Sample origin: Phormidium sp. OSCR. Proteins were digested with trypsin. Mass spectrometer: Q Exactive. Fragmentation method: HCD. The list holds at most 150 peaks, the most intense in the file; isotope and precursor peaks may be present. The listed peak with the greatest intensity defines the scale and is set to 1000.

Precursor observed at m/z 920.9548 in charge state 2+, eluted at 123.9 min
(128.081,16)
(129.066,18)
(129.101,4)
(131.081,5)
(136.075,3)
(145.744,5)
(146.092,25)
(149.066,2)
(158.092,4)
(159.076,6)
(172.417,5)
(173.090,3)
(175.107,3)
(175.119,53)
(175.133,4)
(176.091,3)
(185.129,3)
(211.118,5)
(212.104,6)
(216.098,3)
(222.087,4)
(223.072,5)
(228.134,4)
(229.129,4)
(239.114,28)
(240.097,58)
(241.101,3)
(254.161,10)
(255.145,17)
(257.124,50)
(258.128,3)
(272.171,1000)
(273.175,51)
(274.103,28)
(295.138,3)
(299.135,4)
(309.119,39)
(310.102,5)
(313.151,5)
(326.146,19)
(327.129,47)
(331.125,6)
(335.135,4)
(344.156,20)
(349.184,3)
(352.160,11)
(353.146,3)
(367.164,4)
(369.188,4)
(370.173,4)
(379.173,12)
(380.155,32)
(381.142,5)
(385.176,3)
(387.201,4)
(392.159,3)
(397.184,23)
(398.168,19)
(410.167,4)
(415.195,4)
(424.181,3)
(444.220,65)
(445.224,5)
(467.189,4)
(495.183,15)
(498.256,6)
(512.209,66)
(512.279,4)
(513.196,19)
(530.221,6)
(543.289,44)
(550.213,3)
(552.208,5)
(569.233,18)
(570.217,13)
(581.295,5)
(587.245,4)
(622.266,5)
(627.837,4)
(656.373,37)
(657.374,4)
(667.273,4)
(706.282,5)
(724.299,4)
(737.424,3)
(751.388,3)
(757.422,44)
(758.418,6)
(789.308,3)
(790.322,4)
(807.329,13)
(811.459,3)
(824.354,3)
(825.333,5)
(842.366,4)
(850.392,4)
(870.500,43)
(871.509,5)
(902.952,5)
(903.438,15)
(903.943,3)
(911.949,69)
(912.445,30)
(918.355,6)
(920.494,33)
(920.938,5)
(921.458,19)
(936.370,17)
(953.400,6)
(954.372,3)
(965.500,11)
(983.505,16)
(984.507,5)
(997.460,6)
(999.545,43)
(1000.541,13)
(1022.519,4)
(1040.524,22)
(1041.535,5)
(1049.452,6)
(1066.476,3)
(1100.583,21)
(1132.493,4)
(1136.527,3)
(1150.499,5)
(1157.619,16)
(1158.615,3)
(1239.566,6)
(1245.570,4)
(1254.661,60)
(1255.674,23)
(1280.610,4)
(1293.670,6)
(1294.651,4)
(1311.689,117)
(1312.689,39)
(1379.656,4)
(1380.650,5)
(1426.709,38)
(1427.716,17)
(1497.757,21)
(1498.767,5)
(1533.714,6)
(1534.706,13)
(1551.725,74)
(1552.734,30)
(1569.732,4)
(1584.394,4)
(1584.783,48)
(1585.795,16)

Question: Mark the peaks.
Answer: 175.119 is y1 +R, 272.171 is y2 +P, 387.201 is y3 +D, 444.220 is y4 +G, 543.289 is y5 +V, 656.373 is y6 +L, 757.422 is y7 +T, 870.500 is y8 +L, 999.545 is y9 +E, 1157.619 is y11 +GT, 1254.661 is y12 +P, 627.837 is y12++, 1311.689 is y13 +G, 1426.709 is y14 +D, 1584.783 is y16 +TG, 257.124 is b2 +QQ, 415.195 is b4 +TG, 530.221 is b5 +D, 587.245 is b6 +G, 842.366 is b9 +PGT, 1569.732 is b16, 158.092 is y1-NH3, 254.161 is y2-H2O, 255.145 is y2-NH3, 369.188 is y3-H2O, 370.173 is y3-NH3, 1293.670 is y13-H2O, 1294.651 is y13-NH3, 239.114 is b2-H2O, 240.097 is b2-NH3, 397.184 is b4-H2O, 398.168 is b4-NH3, 512.209 is b5-H2O, 513.196 is b5-NH3, 569.233 is b6-H2O, 570.217 is b6-NH3, 667.273 is b7-NH3, 824.354 is b9-H2O, 825.333 is b9-NH3, 953.400 is b10-H2O, 954.372 is b10-NH3, 1066.476 is b11-H2O, 1280.610 is b13-H2O, 1551.725 is b16-H2O, 229.129 is a2, 911.949 is precursor-H2O++, 131.081 is int(TG-CO), 159.076 is int(TG), 212.104 is int(GPG), 274.103 is int(TGD), 313.151 is int(GPGT), 327.129 is int(GDGP), 331.125 is int(TGDG), 498.256 is int(PGTEL), 241.101 is b2-NH3 13C, 258.128 is b2 13C, 273.175 is y2 13C, 445.224 is y4 13C, 657.374 is y6 13C, 758.418 is y7 13C, 871.509 is y8 13C, 912.445 is precursor-H2O++ 13C, 1000.541 is y9 13C, 1158.615 is y11 13C, 1255.674 is y12 13C, 1312.689 is y13 13C, 1427.716 is y14 13C, 1552.734 is b16-H2O 13C, 1585.795 is y16 13C

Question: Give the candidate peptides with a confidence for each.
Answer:
1. QQTGDGPGTELTLVGDPR: 0.99

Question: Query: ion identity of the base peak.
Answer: m/z 272.171 corresponds to y2, i.e. the last 2 residues (PR), charge 1+.